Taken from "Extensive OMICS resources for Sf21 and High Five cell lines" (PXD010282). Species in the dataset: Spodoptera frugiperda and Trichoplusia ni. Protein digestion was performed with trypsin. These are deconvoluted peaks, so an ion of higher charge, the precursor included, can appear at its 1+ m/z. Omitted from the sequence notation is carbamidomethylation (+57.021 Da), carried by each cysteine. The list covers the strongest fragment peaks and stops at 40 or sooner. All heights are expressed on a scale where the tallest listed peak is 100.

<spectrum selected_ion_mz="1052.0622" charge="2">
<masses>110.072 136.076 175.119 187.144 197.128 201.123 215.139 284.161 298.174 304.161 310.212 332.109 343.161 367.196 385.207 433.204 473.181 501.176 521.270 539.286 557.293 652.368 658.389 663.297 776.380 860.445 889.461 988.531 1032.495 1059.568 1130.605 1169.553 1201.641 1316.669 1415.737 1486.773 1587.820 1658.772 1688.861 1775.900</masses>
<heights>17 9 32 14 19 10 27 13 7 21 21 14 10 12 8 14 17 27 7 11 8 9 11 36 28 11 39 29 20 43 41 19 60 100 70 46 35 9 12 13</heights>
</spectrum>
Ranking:
* LTLSTTAVDAAAVLITEEER: 99%
Chemical formula: C90H155N23O34
Theoretical neutral mass: 2102.1107 Da
Error: -0.4 ppm
Cleavages seen: 17 of 19
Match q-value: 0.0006
Order not shown by the fragments: L1-T2, T16-E17
Assignments: 1316.669: y12 | 1415.737: y13 | 1201.641: y11 | 1486.773: y14 | 1059.568: y9 | 1130.605: y10 | 889.461: y7 | 663.297: y5 | 1587.820: y15 | 175.119: y1 | 988.531: y8 | 776.380: y6 | 215.139: b2 | 304.161: y2 | 310.212: b3-H2O | 197.128: b2-H2O | 433.204: y3 | 187.144: a2 | 1775.900: y17 | 1688.861: y16 | 201.123: internal LS | 557.293: y10-NH3²⁺